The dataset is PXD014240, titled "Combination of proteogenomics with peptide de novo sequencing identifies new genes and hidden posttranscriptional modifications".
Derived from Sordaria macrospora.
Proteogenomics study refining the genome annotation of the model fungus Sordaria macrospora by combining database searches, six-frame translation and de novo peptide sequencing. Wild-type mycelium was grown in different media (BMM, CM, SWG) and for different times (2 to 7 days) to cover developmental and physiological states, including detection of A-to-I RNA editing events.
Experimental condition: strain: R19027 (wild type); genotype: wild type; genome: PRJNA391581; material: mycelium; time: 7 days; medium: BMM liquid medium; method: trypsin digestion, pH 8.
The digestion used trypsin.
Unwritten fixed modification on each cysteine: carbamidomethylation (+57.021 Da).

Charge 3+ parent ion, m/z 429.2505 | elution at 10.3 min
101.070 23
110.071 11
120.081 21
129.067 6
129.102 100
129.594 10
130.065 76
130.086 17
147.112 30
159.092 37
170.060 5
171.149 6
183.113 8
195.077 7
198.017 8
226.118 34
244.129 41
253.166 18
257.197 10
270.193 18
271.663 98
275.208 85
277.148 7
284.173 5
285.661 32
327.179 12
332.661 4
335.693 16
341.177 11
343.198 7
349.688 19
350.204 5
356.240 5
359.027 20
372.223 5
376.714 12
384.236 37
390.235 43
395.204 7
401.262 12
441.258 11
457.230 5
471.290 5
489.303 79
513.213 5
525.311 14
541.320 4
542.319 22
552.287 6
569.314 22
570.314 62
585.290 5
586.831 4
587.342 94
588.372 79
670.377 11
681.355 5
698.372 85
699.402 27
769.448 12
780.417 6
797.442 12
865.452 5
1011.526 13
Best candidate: LRNWQVVDKK
How sure: 99%
Theoretical neutral mass: 1284.7303 Da
Mass error: -0.5 ppm
Backbone bonds with an ion: 9 of 9
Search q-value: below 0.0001
From protein: LYC1 C-terminal domain-containing protein (SMACR_03064, A0A8S8ZV68)
Organism: Sordaria macrospora
Residues whose order the peaks leave open: none
Fragment ions:
* 129.102 = y1-H2O
* 275.208 = y2
* 698.372 = b5
* 588.372 = y5
* 489.303 = y4
* 570.314 = b4
* 390.235 = y3
* 244.129 = internal DK
* 384.236 = b3
* 159.092 = imm(W)
* 285.661 = b4²⁺
* 147.112 = y1
* 699.402 = y6-NH3
* 101.070 = imm(Q)
* 542.319 = a4
* 349.688 = b5²⁺
* 253.166 = b2-NH3
* 270.193 = b2
* 130.086 = y1-NH3
* 797.442 = b6
* 769.448 = a6
* 670.377 = a5
* 341.177 = b5-NH3²⁺
* 257.197 = y2-H2O
* 129.594 = y2-NH3²⁺
* 277.148 = b4-NH3²⁺
* 343.198 = internal VDK
* 780.417 = b6-NH3
* 585.290 = internal RNWQ
* 471.290 = y4-H2O
* 356.240 = a3
* 350.204 = y6-NH3²⁺
* 372.223 = y3-H2O
* 457.230 = internal RNW
* 586.831 = y9²⁺